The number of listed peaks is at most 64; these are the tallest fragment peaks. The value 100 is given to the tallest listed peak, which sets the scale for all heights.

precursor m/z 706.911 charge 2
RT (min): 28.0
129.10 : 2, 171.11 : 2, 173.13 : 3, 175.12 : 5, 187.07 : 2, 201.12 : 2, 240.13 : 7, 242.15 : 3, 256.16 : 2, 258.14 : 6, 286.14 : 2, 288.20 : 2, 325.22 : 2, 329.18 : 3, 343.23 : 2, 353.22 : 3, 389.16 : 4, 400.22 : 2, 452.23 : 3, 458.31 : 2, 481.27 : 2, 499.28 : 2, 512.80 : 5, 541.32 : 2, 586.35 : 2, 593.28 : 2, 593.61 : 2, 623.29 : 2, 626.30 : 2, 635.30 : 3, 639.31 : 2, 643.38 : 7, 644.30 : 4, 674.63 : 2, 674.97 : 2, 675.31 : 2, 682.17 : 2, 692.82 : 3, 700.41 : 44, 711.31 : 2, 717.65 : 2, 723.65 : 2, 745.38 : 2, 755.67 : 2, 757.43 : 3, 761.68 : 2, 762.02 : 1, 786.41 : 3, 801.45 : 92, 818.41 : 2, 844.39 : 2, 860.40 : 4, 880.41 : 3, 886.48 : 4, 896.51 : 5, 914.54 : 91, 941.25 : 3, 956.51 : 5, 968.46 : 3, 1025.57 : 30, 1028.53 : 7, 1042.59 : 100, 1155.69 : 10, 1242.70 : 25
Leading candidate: VASIQLTGGQAVLR
Certainty: 0.99
Lower-ranked matches: none in contention
Modified residues: none
Molecular formula: C61H109N19O19
Intensity explained: 81%
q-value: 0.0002
Precursor neutral mass: 1411.807 Da
Residues the ladder does not order: V1-A2, G9-Q10, A11-V12
Peak identities:
m/z 1042.59: y10
m/z 801.45: y8
m/z 914.54: y9
m/z 700.41: y7
m/z 1025.57: y10-NH3
m/z 1242.70: y12
m/z 1155.69: y11
m/z 643.38: y6
m/z 240.13: b3-H2O
m/z 258.14: b3
m/z 512.80: y10-H2O²⁺
m/z 175.12: y1
m/z 329.18: internal SIQ
m/z 242.15: internal IQ
m/z 353.22: b4-H2O
m/z 173.13: internal SI-CO
m/z 458.31: y4
m/z 171.11: b2
m/z 499.28: b5
m/z 288.20: y2
m/z 201.12: internal SI
m/z 400.22: internal ASIQ

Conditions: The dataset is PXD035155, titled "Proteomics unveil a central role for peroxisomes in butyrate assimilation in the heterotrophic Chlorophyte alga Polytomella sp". The origin of the sample is Polytomella sp. SAG 198.80. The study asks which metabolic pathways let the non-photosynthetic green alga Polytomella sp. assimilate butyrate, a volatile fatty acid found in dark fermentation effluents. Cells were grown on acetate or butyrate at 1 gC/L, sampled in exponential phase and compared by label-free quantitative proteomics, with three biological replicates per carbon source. Total cell proteins stacked in 12% SDS-PAGE, in-gel trypsin digestion; nanoLC-MS/MS on Ultimate 3000 RSLCnano with C18 column (80 min gradient) and Q Exactive HF; label-free MS1 quantification. Recorded for this sample: strain: SAG 198.80; material: cells; medium: HAP medium with acetate (1 gC/L); time: exponential growth phase. Protease used: trypsin. The experiment used Q Exactive HF as its mass spectrometer.